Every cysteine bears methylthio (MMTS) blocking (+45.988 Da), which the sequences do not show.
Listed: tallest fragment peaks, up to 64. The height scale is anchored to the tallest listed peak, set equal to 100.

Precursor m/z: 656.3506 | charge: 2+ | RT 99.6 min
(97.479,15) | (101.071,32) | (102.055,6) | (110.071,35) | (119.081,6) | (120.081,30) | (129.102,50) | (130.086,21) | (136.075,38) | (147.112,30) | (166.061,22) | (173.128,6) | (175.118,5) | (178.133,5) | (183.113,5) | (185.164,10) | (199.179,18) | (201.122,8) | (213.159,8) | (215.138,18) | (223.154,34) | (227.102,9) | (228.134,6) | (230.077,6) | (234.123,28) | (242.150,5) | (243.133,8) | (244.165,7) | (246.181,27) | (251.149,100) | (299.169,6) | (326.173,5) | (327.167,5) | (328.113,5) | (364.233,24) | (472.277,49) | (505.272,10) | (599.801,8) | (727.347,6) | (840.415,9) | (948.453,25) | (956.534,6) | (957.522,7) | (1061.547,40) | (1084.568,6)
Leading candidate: LHLEEAFPEVK, probability 0.99
Precursor error: -0.3 ppm
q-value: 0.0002
Protein: Adenine phosphoribosyltransferase 1 (APT1, P49435)
Position in protein: 49-59
Species: Saccharomyces cerevisiae
Residues whose order the peaks leave open: E4-F7, P8-E9
Identified fragments: 251.149 = b2, 129.102 = y1-H2O, 472.277 = y4, 1061.547 = y9, 110.071 = H immonium, 223.154 = a2, 147.112 = y1, 120.081 = F immonium, 246.181 = y2, 948.453 = y8, 364.233 = b3, 130.086 = y1-NH3, 215.138 = int(LE-CO), 840.415 = b7, 227.102 = int(PE), 243.133 = int(LE), 599.801 = y10²⁺, 102.055 = E immonium

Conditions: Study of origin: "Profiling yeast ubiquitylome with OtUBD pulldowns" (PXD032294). Sample source (organism): Saccharomyces cerevisiae. Experimental condition: material: whole cell lysate, affinity pulldown eluate; medium: YPD; time: mid-exponential phase. Cleavage enzyme: trypsin. The spectra were recorded on Q Exactive.